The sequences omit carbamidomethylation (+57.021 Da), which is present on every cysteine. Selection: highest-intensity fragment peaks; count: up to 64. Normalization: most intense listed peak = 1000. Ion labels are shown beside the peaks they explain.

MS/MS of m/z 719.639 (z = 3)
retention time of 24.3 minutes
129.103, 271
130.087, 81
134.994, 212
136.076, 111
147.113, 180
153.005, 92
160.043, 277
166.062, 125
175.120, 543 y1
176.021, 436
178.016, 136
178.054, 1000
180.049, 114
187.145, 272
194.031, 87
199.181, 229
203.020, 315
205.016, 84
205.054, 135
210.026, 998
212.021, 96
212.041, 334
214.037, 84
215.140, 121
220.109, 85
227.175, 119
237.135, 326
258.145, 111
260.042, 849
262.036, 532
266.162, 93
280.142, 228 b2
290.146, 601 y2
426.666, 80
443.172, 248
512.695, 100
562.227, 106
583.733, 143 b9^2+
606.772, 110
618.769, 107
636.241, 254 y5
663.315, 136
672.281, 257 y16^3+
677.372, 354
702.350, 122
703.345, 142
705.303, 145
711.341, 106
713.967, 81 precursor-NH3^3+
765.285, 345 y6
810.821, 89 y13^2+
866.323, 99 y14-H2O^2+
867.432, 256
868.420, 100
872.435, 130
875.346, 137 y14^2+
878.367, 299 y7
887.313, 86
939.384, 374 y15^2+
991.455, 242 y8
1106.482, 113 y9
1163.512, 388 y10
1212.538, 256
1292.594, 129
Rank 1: (+43.01)-VHKECCHGDLLECADDR, 75%

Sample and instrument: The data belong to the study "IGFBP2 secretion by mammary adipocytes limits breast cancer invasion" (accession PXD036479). The sample was prepared from Homo sapiens. The study asks how IGFBP2 secreted by breast adipocytes limits breast cancer invasion. To find IGFBP2 binding partners, MDA-MB-231 cells were incubated with fibroblast-conditioned medium containing IGFBP2-Clover or recombinant GFP as control, and the medium was cross-linked and GFP-trap immunoprecipitated for label-free proteomics. Conditions of this sample: material: conditioned medium; extract: GFP-trap immunoprecipitation after DTBP cross-linking. Cleaved with trypsin. Mass spectrometer: Q Exactive HF. Fragmentation method: HCD.